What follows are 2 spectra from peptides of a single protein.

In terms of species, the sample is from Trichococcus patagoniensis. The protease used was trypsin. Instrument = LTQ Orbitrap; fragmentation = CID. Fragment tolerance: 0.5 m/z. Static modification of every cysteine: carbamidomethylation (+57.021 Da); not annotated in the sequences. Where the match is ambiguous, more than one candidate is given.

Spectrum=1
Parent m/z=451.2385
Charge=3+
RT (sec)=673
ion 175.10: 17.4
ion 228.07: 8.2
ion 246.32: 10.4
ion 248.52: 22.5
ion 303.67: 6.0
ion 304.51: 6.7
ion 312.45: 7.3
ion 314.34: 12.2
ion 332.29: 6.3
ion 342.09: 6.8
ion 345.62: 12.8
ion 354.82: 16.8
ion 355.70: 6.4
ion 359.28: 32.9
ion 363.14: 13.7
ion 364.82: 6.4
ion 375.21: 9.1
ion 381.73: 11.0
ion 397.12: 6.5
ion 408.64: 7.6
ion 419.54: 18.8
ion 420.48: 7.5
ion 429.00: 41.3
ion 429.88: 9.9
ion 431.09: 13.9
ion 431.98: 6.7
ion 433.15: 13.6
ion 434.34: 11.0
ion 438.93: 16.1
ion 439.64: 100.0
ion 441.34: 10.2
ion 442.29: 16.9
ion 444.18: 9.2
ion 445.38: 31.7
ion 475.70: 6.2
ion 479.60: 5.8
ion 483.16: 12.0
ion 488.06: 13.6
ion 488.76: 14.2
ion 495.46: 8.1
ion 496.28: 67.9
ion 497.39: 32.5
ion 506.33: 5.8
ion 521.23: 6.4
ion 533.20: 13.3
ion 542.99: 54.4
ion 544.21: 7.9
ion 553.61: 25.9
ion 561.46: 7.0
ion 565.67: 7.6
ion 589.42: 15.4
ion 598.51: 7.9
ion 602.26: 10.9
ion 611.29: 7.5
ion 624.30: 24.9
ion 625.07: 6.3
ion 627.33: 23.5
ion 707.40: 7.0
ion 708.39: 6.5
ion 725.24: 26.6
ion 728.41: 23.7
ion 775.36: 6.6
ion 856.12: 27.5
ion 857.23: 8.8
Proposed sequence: RAPNGQTMHIAR
Confidence in the match: high
Explained peaks: y4 or b5 = 496.28 | y7(2+) or b8(2+) = 429.00 | y3 = 359.28 | parent-H2O(3+) = 445.38 | b7 = 725.24 | b10(2+) or y10-H2O(2+) = 553.61 | b6 = 624.30 | y6 = 728.41 | y5 = 627.33 | b5(2+) or y4(2+) = 248.52 | y1 = 175.10 | b11(2+) or y11-H2O(2+) = 589.42 | b7(2+) = 363.14 | y5(2+) = 314.34 | y2 = 246.32 | b2 = 228.07 | y11(2+) = 598.51 | b7-H2O = 707.40 | y6(2+) = 364.82

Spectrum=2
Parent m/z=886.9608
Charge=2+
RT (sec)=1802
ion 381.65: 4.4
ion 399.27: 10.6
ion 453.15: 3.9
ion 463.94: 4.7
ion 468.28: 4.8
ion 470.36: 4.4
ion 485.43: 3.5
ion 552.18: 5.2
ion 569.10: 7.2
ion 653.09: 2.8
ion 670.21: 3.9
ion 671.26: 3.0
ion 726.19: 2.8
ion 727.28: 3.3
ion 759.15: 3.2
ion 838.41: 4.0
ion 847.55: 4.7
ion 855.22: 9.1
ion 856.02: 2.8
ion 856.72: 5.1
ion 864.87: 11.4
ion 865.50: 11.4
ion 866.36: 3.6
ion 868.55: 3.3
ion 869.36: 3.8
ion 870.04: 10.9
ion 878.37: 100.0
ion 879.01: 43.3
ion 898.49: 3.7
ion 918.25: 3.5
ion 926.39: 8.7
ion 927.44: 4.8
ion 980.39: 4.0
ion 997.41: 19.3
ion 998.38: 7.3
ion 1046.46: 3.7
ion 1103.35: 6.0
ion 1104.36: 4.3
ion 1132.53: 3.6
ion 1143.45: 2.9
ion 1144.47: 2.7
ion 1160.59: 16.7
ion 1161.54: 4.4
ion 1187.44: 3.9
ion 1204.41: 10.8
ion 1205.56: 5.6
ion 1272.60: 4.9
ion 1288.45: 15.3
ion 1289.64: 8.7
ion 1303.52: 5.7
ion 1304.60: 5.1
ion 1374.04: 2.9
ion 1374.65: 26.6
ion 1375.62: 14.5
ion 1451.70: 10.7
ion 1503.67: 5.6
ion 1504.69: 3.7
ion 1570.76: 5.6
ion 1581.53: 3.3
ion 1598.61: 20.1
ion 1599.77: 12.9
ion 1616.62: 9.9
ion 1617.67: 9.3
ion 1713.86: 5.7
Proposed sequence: RIEAVTGQAAYQYFR
Confidence in the match: high
Explained peaks: y12 = 1374.65 | b14 = 1598.61 | b10 = 997.41 | b11 = 1160.59 | b12 = 1288.45 | y12 iso1 = 1375.62 | b14 iso1 = 1599.77 | y10 = 1204.41 | b13 = 1451.70 | b3 = 399.27 | y14 = 1616.62 | y14 iso1 = 1617.67 | b8 = 855.22 | b9 = 926.39 | b12 iso1 = 1289.64 | b10 iso1 = 998.38 | b5 = 569.10 | y9 = 1103.35 | y11 = 1303.52 | a14 = 1570.76 | y13 = 1503.67 | y10 iso1 = 1205.56 | y11 iso1 = 1304.60 | b9 iso1 = 927.44 | b11 iso1 = 1161.54 | y9 iso1 = 1104.36 | b10-NH3 = 980.39 | b8-NH3 = 838.41 | b4-NH3 = 453.15 | y10-NH3 = 1187.44 | b6 = 670.21 | y8 = 1046.46 | y13 iso1 = 1504.69 | a11 = 1132.53 | y7 = 918.25 | b7 = 727.28 | b14-NH3 = 1581.53 | y5-NH3 = 759.15 | b11-NH3 = 1143.45 | b8 iso1 = 856.02 | b6-NH3 = 653.09

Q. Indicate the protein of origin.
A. Alanine--tRNA ligase (alaS, A0A2T5IR94).

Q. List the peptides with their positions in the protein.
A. RAPNGQTMHIAR (531-542), RIEAVTGQAAYQYFR (699-713).

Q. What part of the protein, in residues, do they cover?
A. The covered part amounts to 27 of 883 residues (3%).